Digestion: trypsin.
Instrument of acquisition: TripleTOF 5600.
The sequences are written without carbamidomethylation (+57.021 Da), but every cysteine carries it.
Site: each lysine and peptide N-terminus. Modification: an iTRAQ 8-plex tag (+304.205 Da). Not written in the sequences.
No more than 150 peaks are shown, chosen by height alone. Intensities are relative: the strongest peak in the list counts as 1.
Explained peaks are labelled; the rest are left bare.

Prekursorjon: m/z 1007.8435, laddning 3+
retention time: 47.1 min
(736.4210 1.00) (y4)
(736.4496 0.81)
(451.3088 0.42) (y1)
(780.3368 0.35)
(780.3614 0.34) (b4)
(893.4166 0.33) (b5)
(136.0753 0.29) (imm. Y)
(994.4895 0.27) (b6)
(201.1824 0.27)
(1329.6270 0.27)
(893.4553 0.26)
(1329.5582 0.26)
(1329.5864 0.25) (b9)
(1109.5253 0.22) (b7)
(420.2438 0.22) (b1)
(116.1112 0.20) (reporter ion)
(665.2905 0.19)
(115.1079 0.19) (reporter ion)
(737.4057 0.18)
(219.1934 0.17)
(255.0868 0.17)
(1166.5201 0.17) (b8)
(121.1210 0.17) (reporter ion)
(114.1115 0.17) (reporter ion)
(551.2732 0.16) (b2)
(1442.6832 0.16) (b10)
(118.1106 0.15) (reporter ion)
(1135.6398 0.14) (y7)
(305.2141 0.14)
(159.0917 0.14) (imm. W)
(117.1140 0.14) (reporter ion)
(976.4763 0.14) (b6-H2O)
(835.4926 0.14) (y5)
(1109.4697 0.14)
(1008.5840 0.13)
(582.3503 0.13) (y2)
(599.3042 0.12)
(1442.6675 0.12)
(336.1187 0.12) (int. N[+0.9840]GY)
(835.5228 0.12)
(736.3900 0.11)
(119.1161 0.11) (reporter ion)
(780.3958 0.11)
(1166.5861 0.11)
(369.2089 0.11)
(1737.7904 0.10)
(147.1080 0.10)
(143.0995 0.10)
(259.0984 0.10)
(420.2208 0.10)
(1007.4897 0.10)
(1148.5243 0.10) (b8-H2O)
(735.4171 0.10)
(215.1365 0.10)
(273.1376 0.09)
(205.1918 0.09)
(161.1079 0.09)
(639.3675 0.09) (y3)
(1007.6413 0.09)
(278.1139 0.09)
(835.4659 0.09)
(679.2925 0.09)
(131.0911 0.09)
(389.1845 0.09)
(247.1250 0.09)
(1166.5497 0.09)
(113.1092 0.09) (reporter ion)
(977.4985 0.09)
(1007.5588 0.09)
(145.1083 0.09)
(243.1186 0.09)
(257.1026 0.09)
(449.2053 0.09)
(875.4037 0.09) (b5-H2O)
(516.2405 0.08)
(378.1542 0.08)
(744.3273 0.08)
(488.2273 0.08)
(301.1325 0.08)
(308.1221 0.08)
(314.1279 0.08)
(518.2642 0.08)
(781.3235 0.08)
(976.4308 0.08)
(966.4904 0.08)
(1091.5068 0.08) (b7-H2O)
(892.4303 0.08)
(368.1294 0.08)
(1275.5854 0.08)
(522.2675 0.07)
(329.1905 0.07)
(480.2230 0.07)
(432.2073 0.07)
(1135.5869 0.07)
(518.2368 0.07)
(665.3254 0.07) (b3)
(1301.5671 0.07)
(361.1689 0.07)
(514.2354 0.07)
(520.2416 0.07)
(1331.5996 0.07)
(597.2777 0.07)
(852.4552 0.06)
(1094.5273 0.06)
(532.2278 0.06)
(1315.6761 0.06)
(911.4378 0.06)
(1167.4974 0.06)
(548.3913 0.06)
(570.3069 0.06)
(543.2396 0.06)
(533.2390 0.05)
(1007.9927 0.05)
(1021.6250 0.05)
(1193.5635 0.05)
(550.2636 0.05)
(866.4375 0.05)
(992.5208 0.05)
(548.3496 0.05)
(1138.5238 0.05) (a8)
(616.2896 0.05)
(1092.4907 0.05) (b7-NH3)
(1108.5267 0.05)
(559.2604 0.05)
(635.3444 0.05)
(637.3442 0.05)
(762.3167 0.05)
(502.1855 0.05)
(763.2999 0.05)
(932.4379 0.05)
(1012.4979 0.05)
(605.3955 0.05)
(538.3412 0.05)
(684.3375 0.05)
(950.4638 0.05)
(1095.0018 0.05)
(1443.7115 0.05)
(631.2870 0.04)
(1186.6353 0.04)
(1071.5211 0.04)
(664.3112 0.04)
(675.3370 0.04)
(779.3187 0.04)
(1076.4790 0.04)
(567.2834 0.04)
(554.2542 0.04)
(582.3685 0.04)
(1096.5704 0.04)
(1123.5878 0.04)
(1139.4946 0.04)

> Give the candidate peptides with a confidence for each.
  DMNDITN[+0.9840]GYLETTINWVPGMK (confident)

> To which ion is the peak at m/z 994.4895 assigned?
You are looking at b6 at m/z 994.4895, which corresponds to the first 6 residues (DMNDIT), charge 1+.

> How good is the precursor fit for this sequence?
The calculated m/z equals 1007.8434; accordingly, the error equals +0.1 ppm.